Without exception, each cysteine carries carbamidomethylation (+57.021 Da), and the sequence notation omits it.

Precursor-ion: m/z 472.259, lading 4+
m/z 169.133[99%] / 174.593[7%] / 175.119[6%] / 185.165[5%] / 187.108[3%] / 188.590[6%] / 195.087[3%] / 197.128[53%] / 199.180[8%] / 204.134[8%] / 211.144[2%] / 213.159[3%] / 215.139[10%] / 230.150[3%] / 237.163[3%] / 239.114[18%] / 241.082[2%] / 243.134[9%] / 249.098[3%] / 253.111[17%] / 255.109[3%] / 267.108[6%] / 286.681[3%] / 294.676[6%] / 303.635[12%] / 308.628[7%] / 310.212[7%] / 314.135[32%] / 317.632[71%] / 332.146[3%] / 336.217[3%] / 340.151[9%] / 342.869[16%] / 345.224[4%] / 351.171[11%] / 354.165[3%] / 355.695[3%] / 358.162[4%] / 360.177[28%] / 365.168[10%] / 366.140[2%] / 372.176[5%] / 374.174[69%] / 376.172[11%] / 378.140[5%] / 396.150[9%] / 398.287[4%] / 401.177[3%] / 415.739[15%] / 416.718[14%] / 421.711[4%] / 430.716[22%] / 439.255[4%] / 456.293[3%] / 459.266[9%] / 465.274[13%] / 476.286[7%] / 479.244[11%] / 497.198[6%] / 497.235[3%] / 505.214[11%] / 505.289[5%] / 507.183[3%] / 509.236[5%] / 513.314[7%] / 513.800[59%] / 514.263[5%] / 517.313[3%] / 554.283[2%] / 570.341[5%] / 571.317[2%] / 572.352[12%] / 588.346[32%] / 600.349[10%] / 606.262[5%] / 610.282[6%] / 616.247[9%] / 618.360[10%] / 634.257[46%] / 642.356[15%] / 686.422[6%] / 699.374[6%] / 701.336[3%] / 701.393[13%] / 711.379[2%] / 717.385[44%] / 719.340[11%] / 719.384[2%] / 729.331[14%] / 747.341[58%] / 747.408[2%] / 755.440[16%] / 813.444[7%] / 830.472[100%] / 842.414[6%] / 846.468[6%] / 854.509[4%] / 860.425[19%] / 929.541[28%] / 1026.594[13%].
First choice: HTHEELIPVLEDRLKG (0.99)
PTMs: none
Elemental formula: C83H136N24O26
Calculated monoisotopic mass: 1885.0058 Da
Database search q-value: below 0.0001
Species: Aliivibrio salmonicida
Measured neutral mass: 1885.007 Da
Order not fixed by the main ion series: H1-T2, R13-L14, K15-G16
Explained peaks: 204.134 [y2], 237.163 [y4^2+], 588.346 [y5], 294.676 [y5^2+], 717.385 [y6], 830.472 [y7], 415.739 [y7^2+], 929.541 [y8], 465.274 [y8^2+], 1026.594 [y9], 513.800 [y9^2+], 342.869 [y9^3+], 570.341 [y10^2+], 239.114 [b2], 376.172 [b3], 188.590 [b3^2+], 505.214 [b4], 253.111 [b4^2+], 634.257 [b5], 317.632 [b5^2+], 747.341 [b6], 374.174 [b6^2+], 860.425 [b7], 430.716 [b7^2+], 479.244 [b8^2+], 187.108 [y2-NH3], 456.293 [y4-NH3], 571.317 [y5-NH3], 699.374 [y6-H2O], 813.444 [y7-NH3], 505.289 [y9-NH3^2+], 747.408 [y13-NH3^2+], 358.162 [b3-H2O], 616.247 [b5-H2O], 308.628 [b5-H2O^2+], 729.331 [b6-H2O], 365.168 [b6-H2O^2+], 842.414 [b7-H2O], 421.711 [b7-H2O^2+], 606.262 [a5], 169.133 [int(PV-CO)], 185.165 [int(VL-CO)], 197.128 [int(PV)], 211.144 [int(IP)], 213.159 [int(VL)], 215.139 [int(EL-CO)], 243.134 [int(EL)], 249.098 [int(HE-H2O)], 267.108 [int(HE)], 310.212 [int(IPV)], 354.165 [int(EEL-H2O)], 372.176 [int(EEL)], 378.140 [int(HEE-H2O)], 396.150 [int(HEE)], 398.287 [int(RLK)], 401.177 [int(EDR)], 439.255 [int(PVLE)], 497.198 [int(THEE)], 509.236 [int(HEEL)], 513.314 [int(DRLK)], 514.263 [int(LEDR)], 554.283 [int(PVLED)]

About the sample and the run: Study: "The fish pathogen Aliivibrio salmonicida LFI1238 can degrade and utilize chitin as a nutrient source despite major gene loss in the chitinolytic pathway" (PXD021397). The sample comes from Aliivibrio salmonicida LFI1238. Experimental condition: strain: LFI1238; medium: minimal medium with 1% beta-chitin as sole carbon source; time: mid-exponential phase. Protein digestion was performed with trypsin. Precursors were fragmented using HCD; instrument: Q Exactive.